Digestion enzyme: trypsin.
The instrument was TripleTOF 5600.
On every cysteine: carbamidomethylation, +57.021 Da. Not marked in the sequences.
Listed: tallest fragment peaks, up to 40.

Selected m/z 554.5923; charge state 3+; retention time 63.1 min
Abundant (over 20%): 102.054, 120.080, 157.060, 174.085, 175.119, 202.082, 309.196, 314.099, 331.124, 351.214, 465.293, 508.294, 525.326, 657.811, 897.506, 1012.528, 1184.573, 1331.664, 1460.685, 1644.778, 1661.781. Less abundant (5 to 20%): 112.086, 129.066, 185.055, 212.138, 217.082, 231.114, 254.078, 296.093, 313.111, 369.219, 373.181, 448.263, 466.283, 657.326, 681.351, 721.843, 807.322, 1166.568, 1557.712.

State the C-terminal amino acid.
It is arginine (R).

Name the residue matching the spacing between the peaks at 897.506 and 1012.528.
Gap: 115.022 | Match: aspartate (D) | Residue mass: 115.027

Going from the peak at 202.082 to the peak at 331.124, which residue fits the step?
Measured gap 129.042 versus residue mass 129.043: a match to glutamate (E).

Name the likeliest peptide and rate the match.
NSEFGDDSERPPRR
Est. probability: 99%
Close rivals: none

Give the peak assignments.
y1 (175.119), y4 (525.326), y7 (897.506), y8 (1012.528), y10 (1184.573), y12 (1460.685), b2 (202.082), b3 (331.124), y4-NH3 (508.294), y10-H2O (1166.568), y11-H2O^2 (657.326), y11-NH3^2 (657.811), y12-H2O^2 (721.843), b2-NH3 (185.055), b3-H2O (313.111), b3-NH3 (314.099), a2 (174.085), SE internal (217.082), RPP internal (351.214), SER internal (373.181), E immonium (102.054), R-NH3 immonium (112.086), F immonium (120.080)

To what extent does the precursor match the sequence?
m/z (calc) = 554.5924; error = -0.2 ppm.

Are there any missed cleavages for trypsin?
The enzyme failed to cut after R13, giving a count of 1.